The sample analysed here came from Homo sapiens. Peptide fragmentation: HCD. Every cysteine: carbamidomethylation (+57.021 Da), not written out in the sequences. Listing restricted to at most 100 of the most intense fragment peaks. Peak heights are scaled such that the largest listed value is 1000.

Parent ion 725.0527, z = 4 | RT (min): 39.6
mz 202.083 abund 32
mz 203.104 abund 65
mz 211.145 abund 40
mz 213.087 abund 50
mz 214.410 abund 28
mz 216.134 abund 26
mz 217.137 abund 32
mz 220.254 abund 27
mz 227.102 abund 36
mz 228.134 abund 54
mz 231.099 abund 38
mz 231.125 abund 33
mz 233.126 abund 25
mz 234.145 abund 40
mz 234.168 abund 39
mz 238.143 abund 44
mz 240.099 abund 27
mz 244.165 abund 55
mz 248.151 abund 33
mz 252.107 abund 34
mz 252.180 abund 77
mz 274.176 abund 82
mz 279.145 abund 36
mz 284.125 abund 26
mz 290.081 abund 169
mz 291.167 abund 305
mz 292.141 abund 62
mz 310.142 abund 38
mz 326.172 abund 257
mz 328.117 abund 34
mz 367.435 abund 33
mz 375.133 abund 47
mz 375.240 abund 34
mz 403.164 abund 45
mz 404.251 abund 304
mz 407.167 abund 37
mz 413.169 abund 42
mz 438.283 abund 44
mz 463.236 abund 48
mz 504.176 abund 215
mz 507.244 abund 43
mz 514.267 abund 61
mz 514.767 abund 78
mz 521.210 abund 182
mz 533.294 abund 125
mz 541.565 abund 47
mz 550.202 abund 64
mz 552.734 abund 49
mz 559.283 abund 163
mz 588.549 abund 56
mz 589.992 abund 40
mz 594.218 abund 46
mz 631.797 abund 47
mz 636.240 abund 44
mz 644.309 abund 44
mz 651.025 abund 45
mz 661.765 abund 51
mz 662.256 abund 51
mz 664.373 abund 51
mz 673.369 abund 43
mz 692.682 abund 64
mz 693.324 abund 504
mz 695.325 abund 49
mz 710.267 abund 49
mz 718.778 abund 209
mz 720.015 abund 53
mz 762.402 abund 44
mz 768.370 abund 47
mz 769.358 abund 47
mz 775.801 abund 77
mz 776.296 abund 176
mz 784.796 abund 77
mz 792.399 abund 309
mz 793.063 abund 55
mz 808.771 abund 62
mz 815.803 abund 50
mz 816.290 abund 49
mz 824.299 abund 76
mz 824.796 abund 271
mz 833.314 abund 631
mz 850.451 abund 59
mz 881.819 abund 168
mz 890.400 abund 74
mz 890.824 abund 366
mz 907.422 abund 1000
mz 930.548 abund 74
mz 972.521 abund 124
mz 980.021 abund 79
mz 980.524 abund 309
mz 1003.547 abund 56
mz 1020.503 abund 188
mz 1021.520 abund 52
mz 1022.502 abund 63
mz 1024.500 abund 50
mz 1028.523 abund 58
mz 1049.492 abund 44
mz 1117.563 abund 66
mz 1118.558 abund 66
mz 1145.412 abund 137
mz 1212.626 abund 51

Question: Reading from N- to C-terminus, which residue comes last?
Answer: That is lysine (K).

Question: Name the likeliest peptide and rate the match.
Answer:
1) DPGHNDKHTGCCGDNDPIDVCEIGSK	99%

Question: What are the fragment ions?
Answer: y8 907.42, b15^2 833.31, y6 693.32, b16^2 890.82, y7 792.40, y3 291.17, y4 404.25, b15-NH3^2 824.80, internal DPI 326.17, internal DVCE 504.18, b13^2 718.78, y9 1020.50, b5 521.21, b14^2 776.30, internal CE 290.08, b16-H2O^2 881.82, y10^2 559.28, y5 533.29, b15-H2O^2 824.30, y8-NH3 890.40, y10+i 1118.56, y10 1117.56, internal PGH 292.14, b2 213.09, b13-NH3^2 710.27, internal DVC 375.13, b16^3 594.22, internal CEI 403.16, b6 636.24, internal PI 211.15, y2 234.15, b4 407.17, b5-H2O^2 252.11, y2-H2O 216.13

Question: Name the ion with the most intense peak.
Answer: The ion y8 accounts for m/z 907.422: the last 8 residues (DVCEIGSK), charge 1+.

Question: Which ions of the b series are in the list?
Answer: b2, b4, b5, b6, b13, b14, b15 and b16.

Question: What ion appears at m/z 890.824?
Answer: Identity of m/z 890.824: b16^2 - the first 16 residues (DPGHNDKHTGCCGDND), charge 2+.